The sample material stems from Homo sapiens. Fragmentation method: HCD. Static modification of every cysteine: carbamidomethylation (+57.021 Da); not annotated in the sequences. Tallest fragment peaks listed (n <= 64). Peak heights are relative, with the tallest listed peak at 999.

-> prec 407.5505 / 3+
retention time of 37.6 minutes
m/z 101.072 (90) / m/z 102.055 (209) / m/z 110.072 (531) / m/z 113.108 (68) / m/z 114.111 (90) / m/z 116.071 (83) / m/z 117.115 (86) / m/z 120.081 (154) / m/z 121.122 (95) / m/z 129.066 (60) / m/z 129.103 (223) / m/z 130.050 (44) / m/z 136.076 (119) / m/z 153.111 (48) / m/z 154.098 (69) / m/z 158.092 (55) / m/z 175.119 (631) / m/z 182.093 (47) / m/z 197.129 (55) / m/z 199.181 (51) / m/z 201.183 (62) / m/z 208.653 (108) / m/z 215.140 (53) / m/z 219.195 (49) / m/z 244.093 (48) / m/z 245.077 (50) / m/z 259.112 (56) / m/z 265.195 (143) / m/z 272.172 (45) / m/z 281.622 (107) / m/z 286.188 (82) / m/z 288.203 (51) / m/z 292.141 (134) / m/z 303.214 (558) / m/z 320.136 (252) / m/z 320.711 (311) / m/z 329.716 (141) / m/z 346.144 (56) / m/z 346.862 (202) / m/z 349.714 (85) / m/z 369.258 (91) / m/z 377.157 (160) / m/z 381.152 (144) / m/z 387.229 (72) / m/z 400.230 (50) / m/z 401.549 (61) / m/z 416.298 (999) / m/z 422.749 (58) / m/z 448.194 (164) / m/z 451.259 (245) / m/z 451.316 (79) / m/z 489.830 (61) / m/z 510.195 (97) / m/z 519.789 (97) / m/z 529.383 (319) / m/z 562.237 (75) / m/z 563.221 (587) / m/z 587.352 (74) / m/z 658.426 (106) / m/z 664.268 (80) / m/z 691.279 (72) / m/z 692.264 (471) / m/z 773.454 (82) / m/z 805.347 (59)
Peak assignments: 175.119 [y1+ +R], 303.214 [y2+ +K], 416.298 [y3+ +L], 208.653 [y3++], 529.383 [y4+ +L], 265.195 [y4++], 658.426 [y5+ +E], 329.716 [y5++], 773.454 [y6+ +D], 387.229 [y6++], 422.749 [y7++ +A], 451.259 [y8++ +G], 519.789 [y9++ +H], 346.862 [y9+++], 320.136 [b3+ +[Gln->pyro-Glu]-QAH], 377.157 [b4+ +G], 448.194 [b5+ +A], 563.221 [b6+ +D], 692.264 [b7+ +E], 805.347 [b8+ +L], 158.092 [y1-NH3+], 286.188 [y2-NH3+], 320.711 [y5-H2O++], 292.141 [a3+], 664.268 [a7+], 401.549 [precursor-H2O+++], 129.066 [internal GA], 244.093 [internal GAD], 245.077 [internal DE], 381.152 [internal HGAD], 101.072 [imm. Q], 102.055 [imm. E], 110.072 [imm. H]
Peptide: [Gln->pyro-Glu]-QAHGADELLKR
Chance of being right: 99%
PTMs: cyclisation to pyroglutamate on the N-terminus | Monoisotopic mass: 1219.6309 Da | Cleavages seen: 9 of 10 | Protein match: Actin-related protein 2/3 complex subunit 2 (ARPC2, O15144) | Measured neutral mass: 1219.630 Da